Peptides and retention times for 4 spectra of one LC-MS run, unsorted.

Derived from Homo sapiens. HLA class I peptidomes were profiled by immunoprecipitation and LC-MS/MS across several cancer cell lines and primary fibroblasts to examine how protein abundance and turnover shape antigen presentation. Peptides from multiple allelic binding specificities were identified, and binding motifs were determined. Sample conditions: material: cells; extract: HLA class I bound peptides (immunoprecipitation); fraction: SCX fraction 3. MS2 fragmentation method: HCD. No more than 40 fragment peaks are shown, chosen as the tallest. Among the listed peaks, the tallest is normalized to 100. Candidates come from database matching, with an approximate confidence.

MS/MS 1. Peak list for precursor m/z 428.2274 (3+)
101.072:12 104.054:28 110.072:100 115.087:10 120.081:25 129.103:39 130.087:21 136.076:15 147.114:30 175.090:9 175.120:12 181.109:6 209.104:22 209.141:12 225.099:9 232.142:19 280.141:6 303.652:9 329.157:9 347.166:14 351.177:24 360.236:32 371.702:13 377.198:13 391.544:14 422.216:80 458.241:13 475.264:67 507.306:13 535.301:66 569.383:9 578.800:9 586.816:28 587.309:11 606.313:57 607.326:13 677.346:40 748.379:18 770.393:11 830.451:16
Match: HAAAALAAMN(deam)GRK
Reliability: 99%
Fragment matches:
104.054	immonium M
110.072	immonium H
129.103	y1-H2O
130.087	y1-NH3
147.114	y1
181.109	a2
209.104	b2
280.141	b3
329.157	internal N(deam)GR
351.177	b4
360.236	y3
422.216	b5
458.241	y4-NH3
475.264	y4
507.306	a6
535.301	b6
677.346	y6
748.379	y7
Recorded at 50.1 min

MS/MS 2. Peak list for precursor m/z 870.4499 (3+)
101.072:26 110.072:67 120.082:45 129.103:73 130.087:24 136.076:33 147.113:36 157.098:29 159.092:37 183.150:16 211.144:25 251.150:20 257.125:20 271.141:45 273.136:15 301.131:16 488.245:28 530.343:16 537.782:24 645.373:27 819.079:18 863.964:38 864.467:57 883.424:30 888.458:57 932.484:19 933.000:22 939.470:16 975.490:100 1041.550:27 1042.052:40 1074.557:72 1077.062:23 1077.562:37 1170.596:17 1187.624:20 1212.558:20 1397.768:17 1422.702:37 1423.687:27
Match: GVNWAAFHPTMPLIVSGADDRQVK
Reliability: 99%
Fragment matches:
101.072	immonium Q
110.072	immonium H
120.082	immonium F
129.103	a2
130.087	y1-NH3
147.113	y1
157.098	b2
159.092	immonium W
183.150	internal PL-CO
211.144	internal PL
271.141	b3
273.136	internal NW-CO
301.131	internal NW
488.245	y9²⁺
530.343	y4
537.782	y10²⁺
645.373	y5
863.964	y16²⁺
864.467	y16²⁺ isotope
883.424	b8
888.458	y8
975.490	y9
1041.550	y19²⁺
1042.052	y19²⁺ isotope
1074.557	y10
1077.062	y20²⁺
1077.562	y20²⁺ isotope
1212.558	b11
1397.768	y13
1422.702	b13
Recorded at 199.9 min

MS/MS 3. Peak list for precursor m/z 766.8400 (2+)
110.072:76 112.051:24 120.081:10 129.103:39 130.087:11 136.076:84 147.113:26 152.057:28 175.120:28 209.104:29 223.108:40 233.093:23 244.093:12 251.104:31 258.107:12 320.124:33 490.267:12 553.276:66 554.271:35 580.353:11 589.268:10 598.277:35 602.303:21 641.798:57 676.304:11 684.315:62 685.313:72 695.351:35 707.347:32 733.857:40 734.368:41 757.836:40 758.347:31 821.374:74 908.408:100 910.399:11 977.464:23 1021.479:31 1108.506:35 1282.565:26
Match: YSSSSLSHMGAYSR
Reliability: 90%
Fragment matches:
110.072	immonium H
136.076	immonium Y
175.120	y1
223.108	a2
233.093	b2-H2O
251.104	b2
320.124	b3-H2O
553.276	y5
589.268	y11-H2O²⁺
598.277	y11²⁺
641.798	y12²⁺
676.304	y13-H2O²⁺
684.315	y6
685.313	y13²⁺
757.836	prec-H2O²⁺
821.374	y7
908.408	y8
1021.479	y9
Recorded at 82.8 min

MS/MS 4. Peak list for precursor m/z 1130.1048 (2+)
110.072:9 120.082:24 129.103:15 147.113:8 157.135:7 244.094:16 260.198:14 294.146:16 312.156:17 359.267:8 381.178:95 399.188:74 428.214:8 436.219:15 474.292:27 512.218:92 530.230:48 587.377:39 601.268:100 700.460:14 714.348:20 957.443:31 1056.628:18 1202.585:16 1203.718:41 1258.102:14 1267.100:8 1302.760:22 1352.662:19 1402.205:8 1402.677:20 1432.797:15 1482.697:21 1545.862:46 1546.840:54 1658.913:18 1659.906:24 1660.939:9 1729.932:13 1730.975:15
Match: (pyro)-QTVSMAINEVFNELILDVLK
Reliability: 99%
Fragment matches:
120.082	immonium F
129.103	y1-H2O
147.113	y1
244.094	internal NE
260.198	y2
294.146	b3-H2O
312.156	b3
359.267	y3
381.178	b4-H2O
399.188	b4
428.214	internal AINE
474.292	y4
512.218	b5-H2O
530.230	b5
587.377	y5
601.268	b6
700.460	y6
714.348	b7
957.443	b9
1056.628	y9
1203.718	y10
1302.760	y11
1545.862	y13
1658.913	y14
1659.906	y14 isotope
Recorded at 259.6 min